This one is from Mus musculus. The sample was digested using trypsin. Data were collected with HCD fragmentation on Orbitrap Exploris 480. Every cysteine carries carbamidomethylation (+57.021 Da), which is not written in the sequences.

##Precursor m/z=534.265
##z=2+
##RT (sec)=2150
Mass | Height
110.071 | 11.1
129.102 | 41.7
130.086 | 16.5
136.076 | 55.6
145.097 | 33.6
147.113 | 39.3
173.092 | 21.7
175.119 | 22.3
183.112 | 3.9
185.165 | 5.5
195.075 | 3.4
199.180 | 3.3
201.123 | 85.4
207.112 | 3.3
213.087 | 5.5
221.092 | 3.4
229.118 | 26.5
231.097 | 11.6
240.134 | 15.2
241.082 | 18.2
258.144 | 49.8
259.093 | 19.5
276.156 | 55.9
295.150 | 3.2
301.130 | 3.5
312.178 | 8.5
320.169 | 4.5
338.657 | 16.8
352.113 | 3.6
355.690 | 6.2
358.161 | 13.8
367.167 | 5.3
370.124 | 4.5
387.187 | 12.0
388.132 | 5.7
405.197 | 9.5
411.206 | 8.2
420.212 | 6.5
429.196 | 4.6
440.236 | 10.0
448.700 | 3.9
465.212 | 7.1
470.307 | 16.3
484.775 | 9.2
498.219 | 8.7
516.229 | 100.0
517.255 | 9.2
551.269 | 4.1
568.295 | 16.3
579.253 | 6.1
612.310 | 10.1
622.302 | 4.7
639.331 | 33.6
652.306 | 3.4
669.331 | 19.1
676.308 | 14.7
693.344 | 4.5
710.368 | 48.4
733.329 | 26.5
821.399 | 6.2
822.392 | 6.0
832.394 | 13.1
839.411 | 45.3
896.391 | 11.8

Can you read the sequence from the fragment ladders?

Precursor m/z 534.265 at 2+ works out to 1066.515 Da neutral mass.

Series: y; read from: C-terminus; start: water plus a proton (19.018):
y1 175.119: +156.101 = R
y2 312.178: +137.059 = H
y3 440.236: +128.058 = Q
y4 568.295: +128.059 = Q
y5 639.331: +71.036 = A
y6 710.368: +71.037 = A
y7 839.411: +129.043 = E
Last y ion to MH+: 228.11 = maybe D + L/I, or E + V, or M + P; order not shown

Stepping through the b ions from the N-terminus, beginning from a proton (1.007):
b2 229.118: +228.111 = maybe D + L/I, or E + V, or M + P; order not shown
b3 358.161: +129.043 = E
b4 429.196: +71.035 = A

These steps get as far as [228.111]EAAQQHR, leaving the gaps open.

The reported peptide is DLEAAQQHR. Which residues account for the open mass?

DL accounts for the 228.111 gap (calc. 228.111).
Whole peptide: calculated 1066.516 Da, measured 1066.515.

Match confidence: 0.99
Identified fragments: 110.07 immonium H | 175.12 y_1 | 201.12 a_2 | 229.12 b_2 | 295.15 y_2-NH3 | 312.18 y_2 | 320.17 y_5++ | 355.69 y_6++ | 358.16 b_3 | 411.21 y_7-H2O++ | 420.21 y_7++ | 429.20 b_4 | 440.24 y_3 | 551.27 y_4-NH3 | 568.30 y_4 | 622.30 y_5-NH3 | 639.33 y_5 | 693.34 y_6-NH3 | 710.37 y_6 | 821.40 y_7-H2O | 822.39 y_7-NH3 | 839.41 y_7
Another precursor seems to contribute: TAYGPNGM(ox)NK (2+, m/z 534.74): 147.11 y_1 | 173.09 b_2 | 465.21 y_4 | 579.25 y_5 | 676.31 y_6 | 733.33 y_7 | 896.39 y_8